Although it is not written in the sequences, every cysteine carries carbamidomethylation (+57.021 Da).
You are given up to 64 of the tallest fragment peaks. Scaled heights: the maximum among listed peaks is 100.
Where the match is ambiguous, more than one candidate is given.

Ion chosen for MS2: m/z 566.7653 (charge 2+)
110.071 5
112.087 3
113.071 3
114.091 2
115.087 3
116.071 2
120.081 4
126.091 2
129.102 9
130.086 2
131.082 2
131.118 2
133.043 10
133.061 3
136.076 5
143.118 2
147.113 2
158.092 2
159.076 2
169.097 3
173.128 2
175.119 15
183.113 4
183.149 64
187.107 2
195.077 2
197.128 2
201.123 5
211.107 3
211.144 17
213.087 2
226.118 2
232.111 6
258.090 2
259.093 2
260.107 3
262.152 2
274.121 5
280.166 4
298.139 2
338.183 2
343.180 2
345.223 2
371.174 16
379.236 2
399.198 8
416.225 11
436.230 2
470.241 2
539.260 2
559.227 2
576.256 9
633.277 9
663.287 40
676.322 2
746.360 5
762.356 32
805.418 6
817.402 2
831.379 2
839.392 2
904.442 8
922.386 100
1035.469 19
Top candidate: PICVSCPGSR
Confidence: firm
Chemical formula: C45H77N15O15S2
Calculated mass: 1131.5165 Da
Error: -0.4 ppm
Matched intensity: 76%
Backbone bonds with an ion: 8 of 9
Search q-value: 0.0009
Residues whose order the peaks leave open: P7-G8
Annotated peaks:
110.071 5 none
112.087 3 imm(R-NH3)
113.071 3 none
114.091 2 none
115.087 3 none
116.071 2 none
120.081 4 none
126.091 2 none
129.102 9 none
130.086 2 none
131.082 2 none
131.118 2 none
133.043 10 imm(C(cam))
133.061 3 none
136.076 5 none
143.118 2 none
147.113 2 none
158.092 2 y1-NH3
159.076 2 none
169.097 3 internal VS-H2O
173.128 2 none
175.119 15 y1
183.113 4 none
183.149 64 a2
187.107 2 internal VS
195.077 2 none
197.128 2 none
201.123 5 none
211.107 3 none
211.144 17 b2
213.087 2 none
226.118 2 none
232.111 6 internal CV-CO
258.090 2 internal CP
259.093 2 none
260.107 3 internal CV
262.152 2 y2
274.121 5 internal IC
280.166 4 none
298.139 2 none
338.183 2 none
343.180 2 a3
345.223 2 none
371.174 16 b3
379.236 2 none
399.198 8 y4-NH3
416.225 11 y4
436.230 2 none
470.241 2 b4
539.260 2 b5-H2O
559.227 2 y5-NH3
576.256 9 y5
633.277 9 none
663.287 40 y6
676.322 2 none
746.360 5 none
762.356 32 y7
805.418 6 none
817.402 2 none
831.379 2 none
839.392 2 none
904.442 8 none
922.386 100 y8
1035.469 19 y9

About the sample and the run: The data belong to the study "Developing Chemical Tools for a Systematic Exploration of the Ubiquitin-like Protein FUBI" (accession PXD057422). Origin (species): Homo sapiens. Experimental condition: strain: HEK293T; material: cell lysate pulldown; extract: neutravidin affinity pulldown. Cleaved with trypsin. The spectra were recorded on Orbitrap Exploris 480. These are deconvoluted peaks, so an ion of higher charge, the precursor included, can appear at its 1+ m/z.